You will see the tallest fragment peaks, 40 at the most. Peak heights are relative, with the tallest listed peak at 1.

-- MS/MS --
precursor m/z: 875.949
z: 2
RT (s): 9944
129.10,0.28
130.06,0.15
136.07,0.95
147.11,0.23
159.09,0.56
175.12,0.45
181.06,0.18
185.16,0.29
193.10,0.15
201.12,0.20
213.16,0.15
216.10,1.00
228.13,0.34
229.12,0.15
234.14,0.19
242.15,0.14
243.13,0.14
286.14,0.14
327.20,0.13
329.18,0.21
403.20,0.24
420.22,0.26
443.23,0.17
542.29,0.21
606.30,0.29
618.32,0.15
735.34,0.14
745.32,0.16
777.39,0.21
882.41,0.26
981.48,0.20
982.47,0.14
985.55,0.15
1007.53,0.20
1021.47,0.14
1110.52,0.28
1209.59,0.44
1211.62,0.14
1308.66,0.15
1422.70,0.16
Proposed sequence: SQLNVVEVFEWWSK (probable)
Calculated monoisotopic mass: 1749.8726 Da
Bond coverage: 12 of 13
Protein match: Jouberin (Ahi1, Q8K3E5)
Position in protein: 357-370
Measured neutral mass: 1749.883 Da
What each peak is: 147.11 y1, 234.14 y2, 420.22 y3, 606.30 y4, 735.34 y5, 882.41 y6, 981.48 y7, 1110.52 y8, 1209.59 y9, 1308.66 y10, 1422.70 y11, 216.10 b2, 329.18 b3, 443.23 b4, 542.29 b5, 129.10 y1-H2O, 403.20 y3-NH3, 201.12 int(VE-CO), 228.13 int(LN), 229.12 int(VE), 242.15 int(QL), 327.20 int(LNV), 159.09 imm(W)

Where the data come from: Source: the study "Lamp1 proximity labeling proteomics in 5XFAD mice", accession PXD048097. The sample originates from Mus musculus. Sample conditions: treatment: proximity labeling with Lamp1 bait. Enzyme: trypsin. Mass spectrometer: Q Exactive. Fragmentation method: HCD.